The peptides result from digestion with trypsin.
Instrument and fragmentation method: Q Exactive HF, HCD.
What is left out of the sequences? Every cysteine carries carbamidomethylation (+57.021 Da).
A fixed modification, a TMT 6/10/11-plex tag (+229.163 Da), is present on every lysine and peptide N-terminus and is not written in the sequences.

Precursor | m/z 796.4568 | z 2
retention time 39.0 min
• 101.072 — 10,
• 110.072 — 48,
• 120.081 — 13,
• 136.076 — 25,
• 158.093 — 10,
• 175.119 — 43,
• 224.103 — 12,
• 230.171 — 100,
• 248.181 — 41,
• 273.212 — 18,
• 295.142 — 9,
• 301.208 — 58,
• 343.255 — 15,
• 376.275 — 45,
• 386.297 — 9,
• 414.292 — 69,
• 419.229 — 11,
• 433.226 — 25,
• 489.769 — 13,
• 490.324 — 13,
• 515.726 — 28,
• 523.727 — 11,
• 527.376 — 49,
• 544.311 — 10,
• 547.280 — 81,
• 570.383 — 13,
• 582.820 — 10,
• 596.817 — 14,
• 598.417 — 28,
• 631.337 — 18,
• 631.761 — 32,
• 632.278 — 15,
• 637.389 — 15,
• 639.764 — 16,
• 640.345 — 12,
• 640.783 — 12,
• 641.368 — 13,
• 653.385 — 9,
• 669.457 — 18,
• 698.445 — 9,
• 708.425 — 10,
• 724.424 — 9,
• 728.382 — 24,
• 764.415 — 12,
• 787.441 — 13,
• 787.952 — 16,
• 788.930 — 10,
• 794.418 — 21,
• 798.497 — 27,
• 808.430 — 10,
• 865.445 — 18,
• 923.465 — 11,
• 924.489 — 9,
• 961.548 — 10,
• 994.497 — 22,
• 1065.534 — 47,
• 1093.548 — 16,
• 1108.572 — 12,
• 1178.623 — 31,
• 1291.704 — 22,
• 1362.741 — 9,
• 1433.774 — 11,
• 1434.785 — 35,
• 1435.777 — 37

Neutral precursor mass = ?
1590.899 Da = 2 × (m/z − 1.00728).

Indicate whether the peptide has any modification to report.
Yes. Modification(s): deamidation on Q6.

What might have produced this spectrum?
ALIAAQ(+0.98)YSGAQIR
Certainty: 99%
Next best: -

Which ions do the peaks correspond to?
imm. Q (101.072); imm. Y (136.076); y1-NH3 (158.093); y1 (175.119); tag ion (230.171); a1 (273.212); b1 (301.208); a2 (386.297); b2 (414.292); b3 (527.376); b4 (598.417); b5 (669.457); p-H2O^2 (787.441); p-NH3^2 (787.952); y7 (794.418); b6 (798.497); y8 (923.465); b7 (961.548); y9 (994.497); y10 (1065.534); y11 (1178.623); y12 (1291.704)